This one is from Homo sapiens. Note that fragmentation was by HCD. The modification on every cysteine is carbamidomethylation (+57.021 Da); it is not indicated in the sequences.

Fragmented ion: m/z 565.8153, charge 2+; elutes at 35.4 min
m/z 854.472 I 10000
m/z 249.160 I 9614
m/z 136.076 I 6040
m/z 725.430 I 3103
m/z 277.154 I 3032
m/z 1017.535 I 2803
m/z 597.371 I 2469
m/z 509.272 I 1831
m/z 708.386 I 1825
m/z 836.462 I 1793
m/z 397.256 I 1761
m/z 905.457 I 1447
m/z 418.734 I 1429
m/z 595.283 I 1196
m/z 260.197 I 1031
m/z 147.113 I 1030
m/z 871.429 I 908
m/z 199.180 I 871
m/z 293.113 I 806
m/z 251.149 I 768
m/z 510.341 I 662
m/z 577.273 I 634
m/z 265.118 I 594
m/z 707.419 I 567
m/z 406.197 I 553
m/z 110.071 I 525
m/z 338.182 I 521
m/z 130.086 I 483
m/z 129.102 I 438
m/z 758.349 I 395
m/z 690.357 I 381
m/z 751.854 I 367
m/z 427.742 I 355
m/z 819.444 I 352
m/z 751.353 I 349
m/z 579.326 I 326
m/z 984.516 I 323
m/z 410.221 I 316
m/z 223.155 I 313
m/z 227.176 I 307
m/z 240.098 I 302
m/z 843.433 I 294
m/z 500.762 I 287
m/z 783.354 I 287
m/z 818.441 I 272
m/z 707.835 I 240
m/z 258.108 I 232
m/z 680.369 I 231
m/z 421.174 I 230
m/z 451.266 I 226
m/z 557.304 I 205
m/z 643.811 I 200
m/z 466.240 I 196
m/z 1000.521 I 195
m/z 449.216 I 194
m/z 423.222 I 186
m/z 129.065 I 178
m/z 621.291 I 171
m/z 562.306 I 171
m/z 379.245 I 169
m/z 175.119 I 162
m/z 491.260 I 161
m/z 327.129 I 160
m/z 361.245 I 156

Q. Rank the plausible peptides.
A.
1. LYEQSLHIK [0.99]

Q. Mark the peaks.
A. 110.07 is H immonium | 129.10 is y1-H2O | 130.09 is y1-NH3 | 136.08 is Y immonium | 147.11 is y1 | 223.16 is internal LH-CO | 240.10 is internal EQ-H2O | 249.16 is a2 | 251.15 is internal LH | 258.11 is internal EQ | 260.20 is y2 | 265.12 is internal YE-CO | 277.15 is b2 | 293.11 is internal YE | 338.18 is internal SLH | 379.25 is y3-H2O | 397.26 is y3 | 406.20 is b3 | 418.73 is y7-H2O++ | 421.17 is internal YEQ | 427.74 is y7++ | 451.27 is internal SLHI | 466.24 is internal QSLH | 500.76 is y8-NH3++ | 509.27 is y8++ | 510.34 is y4 | 557.30 is prec-NH3++ | 597.37 is y5 | 621.29 is b5 | 707.42 is y6-H2O | 725.43 is y6 | 836.46 is y7-H2O | 843.43 is a7 | 854.47 is y7 | 871.43 is b7 | 984.52 is b8 | 1017.54 is y8

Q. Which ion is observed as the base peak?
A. The signal at m/z 854.472 corresponds to y7, namely the last 7 residues (EQSLHIK), charge 1+.

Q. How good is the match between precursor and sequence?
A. We calculate m/z 565.8139, so the error is +2.6 ppm.

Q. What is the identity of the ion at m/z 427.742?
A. Ion y7++ is the peak at m/z 427.742: the last 7 residues (EQSLHIK), charge 2+.

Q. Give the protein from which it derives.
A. COP9 signalosome complex subunit 2 (COPS2, P61201), residues 217 to 225.